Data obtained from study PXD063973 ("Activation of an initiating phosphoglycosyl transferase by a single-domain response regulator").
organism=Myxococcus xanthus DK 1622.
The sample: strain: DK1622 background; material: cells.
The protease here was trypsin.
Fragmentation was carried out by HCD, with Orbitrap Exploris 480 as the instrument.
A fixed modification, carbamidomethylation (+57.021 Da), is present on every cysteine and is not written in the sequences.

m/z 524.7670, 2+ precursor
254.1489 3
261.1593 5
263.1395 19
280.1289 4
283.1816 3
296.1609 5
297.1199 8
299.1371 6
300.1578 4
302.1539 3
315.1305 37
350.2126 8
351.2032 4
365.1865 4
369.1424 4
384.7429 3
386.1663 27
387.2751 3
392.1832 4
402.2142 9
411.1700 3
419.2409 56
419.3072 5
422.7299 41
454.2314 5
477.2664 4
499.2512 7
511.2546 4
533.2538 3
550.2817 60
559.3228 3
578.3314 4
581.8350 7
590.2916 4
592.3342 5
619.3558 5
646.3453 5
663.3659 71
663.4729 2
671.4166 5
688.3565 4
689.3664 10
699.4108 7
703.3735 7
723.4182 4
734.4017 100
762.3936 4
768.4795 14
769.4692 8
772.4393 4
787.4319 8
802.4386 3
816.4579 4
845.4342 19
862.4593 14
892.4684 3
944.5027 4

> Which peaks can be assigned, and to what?
y3 +PFR (419.2409), y4 +M (550.2817), y5 +L (663.3659), y6 +A (734.4017), y7 +Q (862.4593), b3 +DAQ (315.1305), b4 +A (386.1663), b5 +L (499.2512), y3-NH3 (402.2142), y4-NH3 (533.2538), y5-NH3 (646.3453), y7-NH3 (845.4342), b3-H2O (297.1199), b4-NH3 (369.1424)

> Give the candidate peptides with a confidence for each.
DAQALMPFR [firm]